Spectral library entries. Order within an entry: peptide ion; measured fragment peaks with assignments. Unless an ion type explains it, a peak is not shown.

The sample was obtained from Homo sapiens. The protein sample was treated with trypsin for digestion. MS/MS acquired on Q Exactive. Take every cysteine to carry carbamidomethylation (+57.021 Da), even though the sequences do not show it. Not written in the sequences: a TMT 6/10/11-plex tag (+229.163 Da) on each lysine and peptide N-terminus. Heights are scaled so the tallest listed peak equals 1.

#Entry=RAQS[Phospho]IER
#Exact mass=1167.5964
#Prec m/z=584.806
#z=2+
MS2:
112.087 | 0.103 immonium R-17
158.092 | 0.059 y1-17
175.119 | 0.469 y1
230.170 | 0.080 whole tag
287.134 | 0.028 y2-17
304.161 | 0.043 y2
327.698 | 0.080 b4-98^2
384.238 | 0.027 b5-98^2
386.271 | 0.067 b1
417.245 | 0.039 y3
440.282 | 0.038 b2-17
448.764 | 0.038 b6-98^2
457.304 | 0.033 b2
486.266 | 0.044 y4-98
535.816 | 1.000 parent-98^2
568.339 | 0.067 b3-17
614.324 | 0.030 y5-98
654.387 | 0.074 b4-98
685.361 | 0.112 y6-98
896.516 | 0.102 b6-98
P(correct): 0.99

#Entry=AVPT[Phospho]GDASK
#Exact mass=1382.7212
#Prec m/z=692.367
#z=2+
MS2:
230.170 | 1.000 whole tag
273.212 | 0.275 a1
301.207 | 0.629 b1
372.280 | 0.158 a2
376.275 | 0.253 y1
400.275 | 0.362 b2
463.308 | 0.091 y2
534.344 | 0.181 y3
580.366 | 0.036 b4-98
643.379 | 0.318 parent-98^2
706.393 | 0.071 y5
752.415 | 0.043 b6-98
789.428 | 0.043 y6-98
886.482 | 0.153 y7-98
P(correct): 0.99

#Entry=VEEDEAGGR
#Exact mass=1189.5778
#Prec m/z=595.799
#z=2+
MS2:
112.087 | 0.134 immonium R-17
158.092 | 0.389 y1-17
175.119 | 0.455 y1
215.114 | 0.098 y2-17
230.170 | 1.000 whole tag
272.135 | 0.127 y3-17
289.161 | 0.057 y3
301.243 | 0.190 a1
329.237 | 0.120 b1
343.172 | 0.061 y4-17
360.197 | 0.277 y4
430.286 | 0.053 a2
458.280 | 0.149 b2
471.231 | 0.057 y5-18
489.240 | 0.382 y5
587.323 | 0.098 b3
604.267 | 0.127 y6
702.349 | 0.433 b4
733.312 | 0.075 y7
803.399 | 0.091 a5
831.389 | 0.196 b5
862.349 | 0.097 y8
P(correct): 0.99

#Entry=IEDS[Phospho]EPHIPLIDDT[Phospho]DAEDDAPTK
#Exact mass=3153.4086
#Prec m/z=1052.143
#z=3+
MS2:
110.071 | 0.415 immonium H
183.149 | 0.274 internal IP-28
207.124 | 0.333 internal PH-28
211.144 | 0.364 internal IP
230.170 | 0.439 whole tag
235.119 | 0.189 internal PH
315.260 | 0.070 a1
324.228 | 0.056 internal IPL
343.255 | 0.102 b1
348.202 | 0.039 internal PHI
376.275 | 0.262 y1
439.256 | 0.075 internal PLID
472.299 | 0.106 b2
477.325 | 0.068 y2
510.254 | 0.401 b7-98^2
554.282 | 0.046 internal PLIDD
559.242 | 0.147 b7^2
566.797 | 0.040 b8-98^2
574.376 | 0.683 y3
587.324 | 0.375 b3
645.413 | 0.517 y4
656.345 | 0.199 b4-98
760.441 | 0.167 y5
785.387 | 1.000 b5-98
875.468 | 0.092 y6
882.439 | 0.221 b6-98
883.368 | 0.050 b5
1004.509 | 0.083 y7
1075.549 | 0.068 y8
1117.472 | 0.036 b7
1132.585 | 0.081 b8-98
1190.573 | 0.050 y9
1273.609 | 0.046 y10-98
P(correct): 0.99

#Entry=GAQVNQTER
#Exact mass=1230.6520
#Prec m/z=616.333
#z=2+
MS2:
112.087 | 0.089 immonium R-17
158.092 | 0.174 y1-17
175.119 | 0.786 y1
200.103 | 0.078 internal AQ
203.102 | 0.058 internal TE-28
230.170 | 0.411 whole tag
231.097 | 0.068 internal TE
243.109 | 0.097 internal NQ
259.196 | 0.087 a1
287.134 | 0.051 y2-17
287.191 | 0.206 b1
304.160 | 0.061 y2
330.233 | 0.197 a2
342.176 | 0.060 internal QVN
358.228 | 0.356 b2
388.182 | 0.073 y3-17
405.209 | 0.089 y3
458.291 | 0.167 a3
486.286 | 1.000 b3
516.240 | 0.041 y4-17
533.267 | 0.049 y4
557.360 | 0.207 a4
585.354 | 0.443 b4
607.328 | 0.043 parent-18^2
630.285 | 0.105 y5-17
647.309 | 0.090 y5
671.401 | 0.068 a5
699.397 | 0.401 b5
746.376 | 0.103 y6
799.461 | 0.068 a6
827.453 | 0.137 b6
874.435 | 0.085 y7
945.471 | 0.062 y8
P(correct): 0.99